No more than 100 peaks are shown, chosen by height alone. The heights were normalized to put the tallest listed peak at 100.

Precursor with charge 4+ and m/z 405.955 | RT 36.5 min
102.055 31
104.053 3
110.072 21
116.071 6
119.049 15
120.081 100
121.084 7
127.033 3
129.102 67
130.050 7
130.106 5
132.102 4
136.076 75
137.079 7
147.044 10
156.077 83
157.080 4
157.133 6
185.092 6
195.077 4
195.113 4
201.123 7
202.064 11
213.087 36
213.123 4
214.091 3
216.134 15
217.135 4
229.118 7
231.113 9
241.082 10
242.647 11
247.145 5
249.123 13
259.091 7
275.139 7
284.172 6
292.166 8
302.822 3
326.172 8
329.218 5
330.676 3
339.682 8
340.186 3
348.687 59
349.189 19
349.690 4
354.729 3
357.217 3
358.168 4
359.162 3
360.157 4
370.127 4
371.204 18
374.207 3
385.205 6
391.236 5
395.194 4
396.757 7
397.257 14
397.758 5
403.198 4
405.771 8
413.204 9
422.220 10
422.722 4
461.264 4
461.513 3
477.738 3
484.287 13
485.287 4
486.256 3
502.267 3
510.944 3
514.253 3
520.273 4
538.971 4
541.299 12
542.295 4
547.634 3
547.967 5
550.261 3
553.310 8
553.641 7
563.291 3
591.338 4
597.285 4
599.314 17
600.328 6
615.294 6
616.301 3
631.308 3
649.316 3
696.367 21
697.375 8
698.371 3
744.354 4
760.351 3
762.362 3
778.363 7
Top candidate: YKVEEEFPDLSKH (0.98)
PTMs: none
Elemental formula: C74H109N17O24
Theoretical neutral mass: 1619.7831 Da
Backbone bonds with an ion: 11 of 12
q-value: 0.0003
Observed mass: 1619.791 Da
Order taken from the database: Y1-K2
Assigned peaks: 120.081 imm. F, 156.077 y1, 136.076 imm. Y, 348.687 y6++, 213.087 PD internal, 102.055 imm. E, 696.367 y6, 110.072 imm. H, 349.189 y6++ iso1, 371.204 y3, 599.314 y5, 216.134 SK internal, 484.287 y4, 541.299 PDLSK internal, 242.647 y4++, 422.220 y7++, 241.082 EE-H2O internal, 413.204 PDLS internal, 326.172 PDL internal, 697.375 y6 iso1, 292.166 b2, 339.682 y6-H2O++, 229.118 VE internal, 121.084 imm. F iso1, 259.091 EE internal, 201.123 LS internal, 778.363 b6, 275.139 b2-NH3, 137.079 imm. Y iso1, 185.092 PD-CO internal, 284.172 y2, 391.236 b3, 329.218 LSK internal, 157.080 y1 iso1, 520.273 b4, 349.690 y6++ iso2, 217.135 SK internal iso1, 485.287 y4 iso1, 422.722 y7++ iso1, 360.157 FPD internal, 502.267 b4-H2O, 486.256 KVEE internal, 477.738 y8-H2O++, 649.316 b5, 631.308 b5-H2O, 214.091 PD internal iso1, 340.186 y6-H2O++ iso1, 760.351 b6-H2O, 374.207 b3-NH3

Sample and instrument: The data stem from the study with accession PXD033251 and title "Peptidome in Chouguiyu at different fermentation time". Organism: Siniperca chuatsi. Recorded for this sample: material: fermented fish (Chouguiyu); treatment: spontaneous fermentation; time: 8 days fermentation; extract: peptide extract (0.01 M HCl, ethanol deproteinised). The peptides were measured without protease digestion. Run on Q Exactive HF, fragmented with HCD.